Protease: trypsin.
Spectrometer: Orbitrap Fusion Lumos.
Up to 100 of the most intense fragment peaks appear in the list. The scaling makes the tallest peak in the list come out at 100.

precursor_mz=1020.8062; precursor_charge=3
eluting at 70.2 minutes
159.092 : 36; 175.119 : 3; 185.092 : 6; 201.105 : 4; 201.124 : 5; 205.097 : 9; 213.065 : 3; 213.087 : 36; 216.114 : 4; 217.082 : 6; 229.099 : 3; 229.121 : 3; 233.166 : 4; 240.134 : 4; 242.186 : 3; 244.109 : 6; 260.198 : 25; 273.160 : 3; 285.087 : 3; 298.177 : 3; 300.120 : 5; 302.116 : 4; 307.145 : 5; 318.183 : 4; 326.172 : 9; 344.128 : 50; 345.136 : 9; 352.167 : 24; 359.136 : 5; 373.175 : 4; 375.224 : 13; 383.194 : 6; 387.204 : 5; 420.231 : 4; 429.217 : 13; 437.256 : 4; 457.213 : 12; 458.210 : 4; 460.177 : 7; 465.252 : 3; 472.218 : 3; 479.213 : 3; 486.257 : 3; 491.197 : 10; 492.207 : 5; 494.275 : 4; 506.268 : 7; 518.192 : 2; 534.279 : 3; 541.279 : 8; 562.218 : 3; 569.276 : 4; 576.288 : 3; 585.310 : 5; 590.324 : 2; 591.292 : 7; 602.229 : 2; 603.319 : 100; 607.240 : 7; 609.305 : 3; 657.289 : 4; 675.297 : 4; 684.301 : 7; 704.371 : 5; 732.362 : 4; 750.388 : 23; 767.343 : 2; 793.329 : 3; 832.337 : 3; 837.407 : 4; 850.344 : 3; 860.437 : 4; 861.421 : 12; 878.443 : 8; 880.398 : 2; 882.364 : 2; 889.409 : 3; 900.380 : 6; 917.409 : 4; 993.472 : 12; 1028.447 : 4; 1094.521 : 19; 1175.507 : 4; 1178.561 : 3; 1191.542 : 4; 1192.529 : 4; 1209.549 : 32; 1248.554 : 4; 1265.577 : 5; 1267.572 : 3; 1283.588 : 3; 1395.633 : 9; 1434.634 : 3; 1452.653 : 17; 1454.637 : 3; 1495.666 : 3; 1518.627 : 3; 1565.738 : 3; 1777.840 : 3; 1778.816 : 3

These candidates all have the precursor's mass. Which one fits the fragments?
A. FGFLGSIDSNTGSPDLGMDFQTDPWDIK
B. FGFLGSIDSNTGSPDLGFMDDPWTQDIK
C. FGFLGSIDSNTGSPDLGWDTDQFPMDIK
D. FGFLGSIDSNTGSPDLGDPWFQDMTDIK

C. Number of matched b and y ions: 14 for A, 15 for B, 20 for C and 14 for D.

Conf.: 0.99
Assignments: 603.319 = y5, 344.128 = internal PMD, 159.092 = immonium W, 213.087 = internal PD, 1209.549 = y10, 260.198 = y2, 352.167 = b3, 750.388 = y6, 1094.521 = y9, 1452.653 = y12, 375.224 = y3, 993.472 = y8, 457.213 = internal PMDI, 861.421 = y7-NH3, 491.197 = internal FPMD, 205.097 = b2, 326.172 = internal PDL, 1395.633 = y11, 878.443 = y7, 684.301 = internal PDLGWD, 506.268 = y4, 591.292 = b6-H2O, 217.082 = internal DT, 383.194 = internal PDLG, 185.092 = internal SP, 244.109 = internal GW, 704.371 = b7-H2O, 300.120 = internal SPD, 1265.577 = b13-H2O, 492.207 = internal TDQF, 201.124 = internal SI, 585.310 = y5-H2O, 359.136 = internal GWD, 860.437 = y7-H2O, 201.105 = internal PM-CO, 437.256 = a4, 569.276 = internal PDLGW, 1191.542 = y10-H2O, 373.175 = internal GSID, 302.116 = internal WD, 837.407 = b8, 318.183 = internal GFL, 1192.529 = y10-NH3, 216.114 = internal GW-CO, 1434.634 = y12-H2O, 1283.588 = b13, 1495.666 = b15, 229.121 = internal ID, 242.186 = y2-H2O, 1565.738 = y13, 609.305 = b6, 229.099 = internal PM, 472.218 = internal DLGW, 889.409 = y15^2+, 1178.561 = b12-H2O, 465.252 = b4, 880.398 = y15-H2O^2+, 518.192 = internal WDTD